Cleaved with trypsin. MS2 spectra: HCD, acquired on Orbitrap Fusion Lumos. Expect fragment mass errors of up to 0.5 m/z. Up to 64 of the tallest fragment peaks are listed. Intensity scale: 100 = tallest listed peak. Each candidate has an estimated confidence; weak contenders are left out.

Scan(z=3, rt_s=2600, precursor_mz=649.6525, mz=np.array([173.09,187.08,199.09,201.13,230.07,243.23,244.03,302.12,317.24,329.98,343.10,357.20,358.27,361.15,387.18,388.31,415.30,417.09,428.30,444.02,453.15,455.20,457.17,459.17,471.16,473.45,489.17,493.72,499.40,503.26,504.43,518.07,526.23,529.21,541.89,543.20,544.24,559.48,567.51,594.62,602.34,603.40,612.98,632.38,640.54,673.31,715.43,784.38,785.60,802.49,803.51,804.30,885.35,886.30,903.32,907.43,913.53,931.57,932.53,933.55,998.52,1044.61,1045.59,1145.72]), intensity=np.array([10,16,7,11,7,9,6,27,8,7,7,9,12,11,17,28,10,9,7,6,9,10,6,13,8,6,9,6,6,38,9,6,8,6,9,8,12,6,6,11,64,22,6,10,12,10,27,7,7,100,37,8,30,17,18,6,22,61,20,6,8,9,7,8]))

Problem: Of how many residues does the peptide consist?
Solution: The peptide has 18 residues.

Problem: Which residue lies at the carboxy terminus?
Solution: That is lysine (K).

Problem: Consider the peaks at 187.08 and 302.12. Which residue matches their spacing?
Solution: The distance between the peaks is 115.04, which fits the residue mass of aspartate (D), 115.03.

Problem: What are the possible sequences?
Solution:
1) ADDIEEETIESLVDAGLK [99%]

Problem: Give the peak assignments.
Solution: 187.08 = b2; 243.23 = y2-NH3; 302.12 = b3; 317.24 = y3; 358.27 = y7^2; 387.18 = a4; 388.31 = y4; 415.30 = b4; 503.26 = y5; 504.43 = y5 isotope; 526.23 = b5-H2O; 544.24 = b5; 602.34 = y6; 603.40 = y6 isotope; 673.31 = b6; 715.43 = y7; 802.49 = y8; 803.51 = y8 isotope; 885.35 = b8-H2O; 886.30 = b8-H2O isotope; 903.32 = b8; 913.53 = y9-H2O; 931.57 = y9; 932.53 = y9 isotope; 1044.61 = y10; 1045.59 = y10 isotope; 1145.72 = y11

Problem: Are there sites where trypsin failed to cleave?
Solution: None present.